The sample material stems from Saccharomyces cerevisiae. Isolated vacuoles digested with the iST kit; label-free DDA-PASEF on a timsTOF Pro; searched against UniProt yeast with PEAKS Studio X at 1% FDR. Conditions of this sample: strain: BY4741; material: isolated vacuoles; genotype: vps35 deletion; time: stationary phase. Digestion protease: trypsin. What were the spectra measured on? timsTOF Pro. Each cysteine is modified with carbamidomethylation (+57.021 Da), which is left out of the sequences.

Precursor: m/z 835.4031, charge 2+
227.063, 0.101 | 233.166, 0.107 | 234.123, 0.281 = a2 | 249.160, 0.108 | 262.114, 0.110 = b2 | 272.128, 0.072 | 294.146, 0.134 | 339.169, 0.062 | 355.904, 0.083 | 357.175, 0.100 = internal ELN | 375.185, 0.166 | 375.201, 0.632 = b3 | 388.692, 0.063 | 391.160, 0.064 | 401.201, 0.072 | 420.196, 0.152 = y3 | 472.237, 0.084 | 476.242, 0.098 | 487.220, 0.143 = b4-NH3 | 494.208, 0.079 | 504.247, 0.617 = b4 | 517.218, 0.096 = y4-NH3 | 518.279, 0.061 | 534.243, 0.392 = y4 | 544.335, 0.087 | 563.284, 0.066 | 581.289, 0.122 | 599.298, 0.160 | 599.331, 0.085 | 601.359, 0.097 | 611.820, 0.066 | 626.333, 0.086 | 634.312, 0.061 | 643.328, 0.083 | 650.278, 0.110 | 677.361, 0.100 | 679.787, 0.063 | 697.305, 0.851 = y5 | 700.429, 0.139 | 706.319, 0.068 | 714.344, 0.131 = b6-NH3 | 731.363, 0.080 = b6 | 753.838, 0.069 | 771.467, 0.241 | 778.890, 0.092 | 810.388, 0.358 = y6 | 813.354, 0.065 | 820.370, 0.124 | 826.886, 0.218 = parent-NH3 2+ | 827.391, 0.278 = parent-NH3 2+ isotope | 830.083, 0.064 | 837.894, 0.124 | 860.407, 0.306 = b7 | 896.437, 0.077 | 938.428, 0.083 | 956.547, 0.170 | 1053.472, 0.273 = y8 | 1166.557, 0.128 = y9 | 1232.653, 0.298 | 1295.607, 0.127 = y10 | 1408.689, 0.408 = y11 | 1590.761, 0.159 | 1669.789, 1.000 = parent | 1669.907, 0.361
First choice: NFLELNELYNMNR
Assignment confidence: near certain, 99%
Chemical formula: C73H112N20O23S
Calculated mass: 1668.7930 Da
Mass error: -0.8 ppm
Share of listed intensity explained: 59%
Organism: Saccharomyces cerevisiae
Measured neutral mass: 1668.792 Da
Residues whose order the peaks leave open: N1-F2, M11-R13